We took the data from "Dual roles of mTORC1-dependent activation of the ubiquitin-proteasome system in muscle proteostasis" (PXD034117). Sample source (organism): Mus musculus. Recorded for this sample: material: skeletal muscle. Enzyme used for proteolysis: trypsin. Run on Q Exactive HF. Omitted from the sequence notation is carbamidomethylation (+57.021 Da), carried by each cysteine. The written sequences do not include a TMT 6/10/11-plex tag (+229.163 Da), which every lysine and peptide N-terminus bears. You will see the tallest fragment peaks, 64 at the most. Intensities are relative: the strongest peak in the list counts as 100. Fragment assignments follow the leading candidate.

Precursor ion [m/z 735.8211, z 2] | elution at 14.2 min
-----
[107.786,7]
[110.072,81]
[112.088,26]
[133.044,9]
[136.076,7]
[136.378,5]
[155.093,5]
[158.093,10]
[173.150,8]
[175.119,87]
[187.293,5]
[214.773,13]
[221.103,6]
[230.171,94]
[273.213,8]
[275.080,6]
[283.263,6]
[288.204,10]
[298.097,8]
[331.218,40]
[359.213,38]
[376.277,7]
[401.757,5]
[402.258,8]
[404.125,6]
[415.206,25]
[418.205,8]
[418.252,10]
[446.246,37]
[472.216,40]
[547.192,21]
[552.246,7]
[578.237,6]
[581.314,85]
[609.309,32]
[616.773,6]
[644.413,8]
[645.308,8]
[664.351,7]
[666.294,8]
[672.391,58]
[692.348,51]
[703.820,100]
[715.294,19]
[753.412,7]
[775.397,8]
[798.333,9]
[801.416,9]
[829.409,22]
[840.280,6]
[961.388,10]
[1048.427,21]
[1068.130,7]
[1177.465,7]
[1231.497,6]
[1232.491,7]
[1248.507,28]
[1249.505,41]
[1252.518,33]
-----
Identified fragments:
- y1+, 175.119
- y3+, 418.205
- y4+, 578.237
- y5+, 715.294
- b1+, 359.213
- b2+, 446.246
- b3+, 609.309
- y1-NH3+, 158.093
- y6-CH4SO+, 798.333
- y8-CH4SO+, 1048.427
- b4-CH4SO+, 692.348
- b5-CH4SO+, 829.409
- a1+, 331.218
- a2+, 418.252
- a3+, 581.314
- parent-CH4SO++, 703.820
- CNE internal, 404.125
- imm(H), 110.072
- imm(R-NH3), 112.088
- imm(C(cam)), 133.044
- imm(Y), 136.076
- tag ion, 230.171
Top candidate: ESYM(+15.99)HCNER
Certainty: 99%
Alternative assignments: none close
Modifications: oxidation on M4; Calculated monoisotopic mass: 1469.6230 Da; Error: +3.1 ppm; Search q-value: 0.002; Organism: Mus musculus; Measured neutral mass: 1469.628 Da